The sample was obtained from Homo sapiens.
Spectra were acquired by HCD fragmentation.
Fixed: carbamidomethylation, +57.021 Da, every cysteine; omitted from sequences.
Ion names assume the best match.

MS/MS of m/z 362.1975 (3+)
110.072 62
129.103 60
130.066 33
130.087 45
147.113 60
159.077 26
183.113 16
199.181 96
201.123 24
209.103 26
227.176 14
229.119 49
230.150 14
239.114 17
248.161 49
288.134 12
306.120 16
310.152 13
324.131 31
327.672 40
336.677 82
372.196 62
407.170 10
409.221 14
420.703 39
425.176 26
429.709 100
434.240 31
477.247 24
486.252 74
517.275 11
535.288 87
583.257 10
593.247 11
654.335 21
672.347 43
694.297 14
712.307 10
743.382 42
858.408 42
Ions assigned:
147.113  y1
248.161  y2
434.240  y3
535.288  y4
672.347  y5
336.677  y5++
743.382  y6
372.196  y6++
858.408  y7
429.709  y7++
486.252  y8++
227.176  b2
129.103  y1-H2O
130.087  y1-NH3
230.150  y2-H2O
517.275  y4-H2O
654.335  y5-H2O
327.672  y5-H2O++
420.703  y7-H2O++
477.247  y8-H2O++
199.181  a2
201.123  int. LD-CO
209.103  int. AH
229.119  int. LD
239.114  int. HT
288.134  int. TW
310.152  int. AHT
324.131  int. DAH
425.176  int. DAHT
110.072  imm(H)
Peptide: LLDAHTWTK (prob. 99%)
PTMs: none; Calculated monoisotopic mass: 1083.5713 Da; Mass error: -0.6 ppm; Bonds covered: 8 of 8